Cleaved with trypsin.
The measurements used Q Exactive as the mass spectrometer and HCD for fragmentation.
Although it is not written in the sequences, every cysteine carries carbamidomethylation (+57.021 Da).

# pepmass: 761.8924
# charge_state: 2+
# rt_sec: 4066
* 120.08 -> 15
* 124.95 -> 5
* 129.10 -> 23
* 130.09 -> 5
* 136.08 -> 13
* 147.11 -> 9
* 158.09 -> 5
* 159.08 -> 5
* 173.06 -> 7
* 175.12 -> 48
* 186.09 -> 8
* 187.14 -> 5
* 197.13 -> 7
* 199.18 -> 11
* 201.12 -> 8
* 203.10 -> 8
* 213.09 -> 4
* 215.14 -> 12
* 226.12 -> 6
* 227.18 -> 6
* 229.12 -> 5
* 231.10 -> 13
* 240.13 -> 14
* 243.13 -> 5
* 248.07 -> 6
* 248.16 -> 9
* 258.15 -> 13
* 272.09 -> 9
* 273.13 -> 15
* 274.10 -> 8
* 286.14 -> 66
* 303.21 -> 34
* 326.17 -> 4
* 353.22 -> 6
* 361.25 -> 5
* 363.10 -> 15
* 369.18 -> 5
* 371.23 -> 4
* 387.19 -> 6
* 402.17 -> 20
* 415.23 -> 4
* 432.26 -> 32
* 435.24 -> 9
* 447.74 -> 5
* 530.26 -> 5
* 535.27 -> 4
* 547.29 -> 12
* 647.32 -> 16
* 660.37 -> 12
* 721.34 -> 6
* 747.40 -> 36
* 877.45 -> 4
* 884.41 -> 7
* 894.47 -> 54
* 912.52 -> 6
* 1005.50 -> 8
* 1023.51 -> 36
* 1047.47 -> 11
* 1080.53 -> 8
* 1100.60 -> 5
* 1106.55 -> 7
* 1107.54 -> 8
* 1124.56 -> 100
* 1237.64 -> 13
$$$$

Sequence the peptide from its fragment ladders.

Neutral precursor mass: 1521.770 Da, from m/z 761.8924 at charge 2+.

y ladder as read from the C-terminus, with water plus a proton (19.018) as the base:
y1 175.12: +156.10 = R
y2 303.21: +128.09 = K
y3 432.26: +129.05 = E
y4 547.29: +115.03 = D
y5 660.37: +113.08 = L/I
y6 747.40: +87.03 = S
y7 894.47: +147.07 = F
y8 1023.51: +129.04 = E
y9 1124.56: +101.05 = T
y10 1237.64: +113.08 = L/I
Interval from the last y ion to the full peptide (MH+): 285.14 = perhaps E + R, or V + W (order unknown)

b series, read from the N-terminus, beginning at a proton (1.007):
b2 173.06: +172.05 = perhaps D + G (order unknown)
b3 286.14: +113.08 = L/I

Putting the steps together: [gap 172.05]LLTEFSLDEKR. This is not a full sequence. Read L as L or I.

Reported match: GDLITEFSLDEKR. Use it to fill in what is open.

GD accounts for the 172.05 gap (calc. 172.048).
The whole peptide comes to 1521.767 Da, against 1521.770 measured.

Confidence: 99%
What each peak is: 175.12 y1, 303.21 y2, 432.26 y3, 547.29 y4, 660.37 y5, 747.40 y6, 894.47 y7, 447.74 y7++, 1023.51 y8, 1124.56 y9, 1237.64 y10, 173.06 b2, 286.14 b3, 158.09 y1-NH3, 415.23 y3-NH3, 530.26 y4-NH3, 877.45 y7-NH3, 1005.50 y8-H2O, 1106.55 y9-H2O, 1107.54 y9-NH3, 258.15 a3, 187.14 int. IT-CO, 197.13 int. IT-H2O, 199.18 int. LI-CO, 201.12 int. SL, 203.10 int. TE-CO, 213.09 int. TE-H2O, 215.14 int. IT, 227.18 int. LI, 229.12 int. DL, 231.10 int. TE, 120.08 immonium F